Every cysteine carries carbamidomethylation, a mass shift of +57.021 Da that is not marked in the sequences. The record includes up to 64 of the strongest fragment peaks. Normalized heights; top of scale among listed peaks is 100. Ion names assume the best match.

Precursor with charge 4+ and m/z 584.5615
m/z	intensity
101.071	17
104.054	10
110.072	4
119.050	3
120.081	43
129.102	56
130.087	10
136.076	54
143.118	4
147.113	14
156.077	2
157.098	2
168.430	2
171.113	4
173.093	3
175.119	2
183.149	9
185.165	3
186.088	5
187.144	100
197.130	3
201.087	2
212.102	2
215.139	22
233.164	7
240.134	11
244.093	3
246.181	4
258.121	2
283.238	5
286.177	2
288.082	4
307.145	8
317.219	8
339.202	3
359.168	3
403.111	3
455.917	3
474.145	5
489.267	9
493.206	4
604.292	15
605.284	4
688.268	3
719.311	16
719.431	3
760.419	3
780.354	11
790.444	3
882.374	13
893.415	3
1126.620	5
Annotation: 187.144 [a2], 129.102 [y1-H2O], 136.076 [Imm-Y], 120.081 [Imm-F], 215.139 [b2], 101.071 [Imm-Q], 719.311 [y7], 604.292 [y6], 147.113 [y1], 882.374 [y8], 130.087 [y1-NH3], 489.267 [y5], 317.219 [y3], 288.082 [internal-DDG], 143.118 [internal-AV-CO], 246.181 [y2], 171.113 [internal-AV], 403.111 [internal-DDGD], 173.093 [internal-AE-CO], 339.202 [internal-PLQ], 244.093 [internal-GDA], 197.130 [b2-H2O], 286.177 [b3], 201.087 [internal-AE]
Peptide call: TIAEKPSKPLQFIYDDGDAVK (prob. 90%)
PTMs: none
Chemical formula: C106H167N25O34
Precursor error: +2.6 ppm
Matched intensity: 76%
Backbone bonds with an ion: 9 of 20
Source protein: Formate--tetrahydrofolate ligase (fhs, S6A2T9)
Location: 385-405
Measured neutral mass: 2334.217 Da
Order not shown by the fragments: T1-I2, E4-I13, G17-D18

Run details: The sample: organism: Treponema pedis; material: cell pellet. The sample was digested using trypsin. Instrument = Q Exactive.